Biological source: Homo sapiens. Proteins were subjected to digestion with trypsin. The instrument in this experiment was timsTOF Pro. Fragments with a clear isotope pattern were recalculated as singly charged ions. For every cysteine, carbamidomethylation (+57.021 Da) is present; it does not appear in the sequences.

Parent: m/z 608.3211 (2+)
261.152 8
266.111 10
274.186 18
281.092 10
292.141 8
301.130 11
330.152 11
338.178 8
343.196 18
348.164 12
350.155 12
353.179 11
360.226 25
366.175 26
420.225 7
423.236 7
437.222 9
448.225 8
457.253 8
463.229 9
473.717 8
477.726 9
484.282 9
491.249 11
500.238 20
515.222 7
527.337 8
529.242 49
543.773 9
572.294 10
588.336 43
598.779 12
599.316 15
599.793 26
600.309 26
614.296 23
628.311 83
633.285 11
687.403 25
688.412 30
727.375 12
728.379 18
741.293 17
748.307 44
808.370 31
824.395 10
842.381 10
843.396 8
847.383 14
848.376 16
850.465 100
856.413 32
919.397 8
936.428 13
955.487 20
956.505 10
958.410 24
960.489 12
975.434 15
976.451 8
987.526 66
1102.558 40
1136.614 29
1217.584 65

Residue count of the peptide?
The peptide has 10 residues.

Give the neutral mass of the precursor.
It is 1214.628 Da, since (m/z − 1.00728) × 2 gives that value.

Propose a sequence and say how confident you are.
- IDHYVVEVNK: almost certain

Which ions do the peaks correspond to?
261.152: y2
301.130: internal-HY
338.178: a3
343.196: y3-NH3
348.164: b3-H2O
360.226: y3
366.175: b3
491.249: internal-YVVE
515.222: internal-DHYV
529.242: b4
588.336: y5
599.316: precursor-H2O^2
628.311: b5
687.403: y6
727.375: b6
850.465: y7
856.413: b7
955.487: b8
987.526: y8
1102.558: y9

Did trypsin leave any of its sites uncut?
Zero missed sites.